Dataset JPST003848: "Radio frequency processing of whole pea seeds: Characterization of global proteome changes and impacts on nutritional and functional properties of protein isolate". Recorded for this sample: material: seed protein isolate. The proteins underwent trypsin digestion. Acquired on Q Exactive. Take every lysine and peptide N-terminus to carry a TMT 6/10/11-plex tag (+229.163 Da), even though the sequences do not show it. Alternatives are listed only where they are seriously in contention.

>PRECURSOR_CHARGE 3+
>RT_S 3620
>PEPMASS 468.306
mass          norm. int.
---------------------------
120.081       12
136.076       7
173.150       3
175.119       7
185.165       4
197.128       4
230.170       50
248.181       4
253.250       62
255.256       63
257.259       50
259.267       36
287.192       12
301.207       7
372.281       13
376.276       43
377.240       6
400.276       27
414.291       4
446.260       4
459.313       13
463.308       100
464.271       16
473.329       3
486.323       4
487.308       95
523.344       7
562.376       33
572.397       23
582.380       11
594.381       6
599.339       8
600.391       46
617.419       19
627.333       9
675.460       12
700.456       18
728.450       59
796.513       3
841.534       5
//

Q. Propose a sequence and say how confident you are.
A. GLSLQLVSK (99%)

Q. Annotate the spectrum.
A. {"463.308": "y2+", "487.308": "b3+", "728.450": "b5+", "230.170": "tag ion", "600.391": "b4+", "376.276": "y1+", "562.376": "y3+", "400.276": "b2+", "572.397": "a4+", "700.456": "a5+", "372.281": "a2+", "459.313": "a3+", "675.460": "y4+", "287.192": "b1+", "582.380": "b4-H2O+", "841.534": "b6+"}

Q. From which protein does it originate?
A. Glucose and ribitol dehydrogenase (KIW84_064039, A0A9D5A5M3, Pisum sativum), residues 314 to 322.

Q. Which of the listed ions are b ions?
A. b1, b2, b3, b4, b5 and b6.

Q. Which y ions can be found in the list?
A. y1, y2, y3 and y4.